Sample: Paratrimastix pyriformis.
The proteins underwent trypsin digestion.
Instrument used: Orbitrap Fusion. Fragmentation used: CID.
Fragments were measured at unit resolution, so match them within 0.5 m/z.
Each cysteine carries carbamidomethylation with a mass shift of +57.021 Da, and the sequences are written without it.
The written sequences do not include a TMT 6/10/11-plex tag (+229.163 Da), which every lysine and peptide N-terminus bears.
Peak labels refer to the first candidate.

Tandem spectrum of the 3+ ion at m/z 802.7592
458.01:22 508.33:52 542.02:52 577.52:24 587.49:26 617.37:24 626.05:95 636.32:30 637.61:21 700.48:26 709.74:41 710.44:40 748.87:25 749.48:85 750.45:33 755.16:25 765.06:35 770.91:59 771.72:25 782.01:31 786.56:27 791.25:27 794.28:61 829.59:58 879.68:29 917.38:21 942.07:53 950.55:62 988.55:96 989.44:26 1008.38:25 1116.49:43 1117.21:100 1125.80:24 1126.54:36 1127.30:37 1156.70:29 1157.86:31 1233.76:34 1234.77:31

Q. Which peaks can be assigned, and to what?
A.
ion	m/z
y7++	458.01
b2	508.33
y9++	542.02
y10++	577.52
y11++	626.05
b3	636.32
y13++	709.74
b4	749.48
b4 M+1	750.45
b14-H2O++	786.56
y16++	829.59
b7	988.55
b7 M+1	989.44
b19++	1116.49
b9	1156.70

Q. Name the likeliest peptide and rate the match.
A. YDQLPAAPAPAPAPEELRDR (99%)